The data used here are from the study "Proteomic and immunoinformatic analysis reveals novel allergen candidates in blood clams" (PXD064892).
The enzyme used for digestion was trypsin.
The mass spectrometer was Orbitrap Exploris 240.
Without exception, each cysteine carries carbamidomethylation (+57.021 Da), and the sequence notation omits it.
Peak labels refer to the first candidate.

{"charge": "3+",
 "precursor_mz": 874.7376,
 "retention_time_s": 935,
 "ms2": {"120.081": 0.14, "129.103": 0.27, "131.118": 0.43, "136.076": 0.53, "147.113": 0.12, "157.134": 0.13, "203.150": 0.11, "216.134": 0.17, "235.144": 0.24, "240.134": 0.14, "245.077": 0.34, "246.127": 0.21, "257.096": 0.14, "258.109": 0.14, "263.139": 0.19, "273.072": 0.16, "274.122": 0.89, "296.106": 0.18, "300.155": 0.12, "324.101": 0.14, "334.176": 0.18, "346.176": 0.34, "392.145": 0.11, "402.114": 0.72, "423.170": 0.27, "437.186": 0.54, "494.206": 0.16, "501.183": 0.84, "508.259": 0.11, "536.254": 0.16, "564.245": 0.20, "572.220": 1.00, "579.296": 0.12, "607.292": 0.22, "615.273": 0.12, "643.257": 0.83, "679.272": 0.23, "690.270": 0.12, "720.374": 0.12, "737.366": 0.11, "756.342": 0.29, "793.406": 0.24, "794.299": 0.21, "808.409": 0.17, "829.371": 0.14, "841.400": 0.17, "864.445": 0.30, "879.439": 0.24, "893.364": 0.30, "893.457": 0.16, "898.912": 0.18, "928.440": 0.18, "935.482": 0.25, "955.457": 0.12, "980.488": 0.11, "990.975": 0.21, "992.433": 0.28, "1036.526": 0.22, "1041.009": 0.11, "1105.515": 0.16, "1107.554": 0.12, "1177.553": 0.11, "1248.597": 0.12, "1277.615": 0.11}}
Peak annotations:
120.081,Imm-F
129.103,y1-H2O
136.076,Imm-Y
147.113,y1
246.127,a2
274.122,b2
300.155,internal-ALD
334.176,internal-YVA
392.145,internal-DFE
423.170,internal-CYV
437.186,b3
494.206,internal-CYVA
508.259,a4
536.254,b4
579.296,a5
607.292,b5
720.374,b6
756.342,y14(2+)
893.457,y9
Top candidate: LCYVALDFEQ(+0.98)EMQTAATSSSLEK
Reliability: 35%
Lower-ranked matches: LCYVALDFEQEMQ(+0.98)TAATSSSLEK - 30%; LCYVALDFEQEMQTAATSSSLEK via the M+1 peak - 10%; another sequence or form - 25%
Measured neutral mass: 2621.191 Da